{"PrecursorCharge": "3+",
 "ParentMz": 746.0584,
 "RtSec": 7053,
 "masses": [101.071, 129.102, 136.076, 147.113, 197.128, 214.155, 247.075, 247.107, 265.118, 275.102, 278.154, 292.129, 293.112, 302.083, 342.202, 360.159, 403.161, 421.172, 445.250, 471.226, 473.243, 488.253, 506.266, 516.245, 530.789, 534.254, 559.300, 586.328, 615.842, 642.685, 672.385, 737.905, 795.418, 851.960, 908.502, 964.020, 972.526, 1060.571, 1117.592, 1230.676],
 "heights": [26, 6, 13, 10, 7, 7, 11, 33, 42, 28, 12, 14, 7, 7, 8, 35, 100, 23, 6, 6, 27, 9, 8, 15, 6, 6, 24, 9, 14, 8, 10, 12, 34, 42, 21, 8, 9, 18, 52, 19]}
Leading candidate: EYQIIDMLIGPTLKDEVMK
Certainty: 0.99
Alternatives: none in contention
Calculated mass: 2235.1531 Da
Residues whose order the peaks leave open: E1-Y2, P11-D15, E16-V17
Peak annotations: 101.071 imm(Q), 129.102 y1-H2O, 136.076 imm(Y), 147.113 y1, 247.075 internal DM, 265.118 a2, 275.102 b2-H2O, 278.154 y2, 292.129 internal YQ, 293.112 b2, 342.202 internal IID, 360.159 internal IDM, 403.161 b3-H2O, 421.172 b3, 473.243 internal IIDM, 488.253 y4-H2O, 506.266 y4, 516.245 b4-H2O, 530.789 y9++, 534.254 b4, 559.300 y10++, 615.842 y11++, 672.385 y12++, 737.905 y13++, 795.418 y14++, 851.960 y15++, 908.502 y16++, 964.020 y17-NH3++, 972.526 y17++, 1060.571 y9, 1117.592 y10, 1230.676 y11

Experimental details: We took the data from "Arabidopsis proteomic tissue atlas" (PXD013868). The sample comes from Arabidopsis thaliana. Recorded for this sample: strain: Columbia-0; genotype: wild type. The proteins had been digested by trypsin. Run on Q Exactive HF, fragmented with HCD.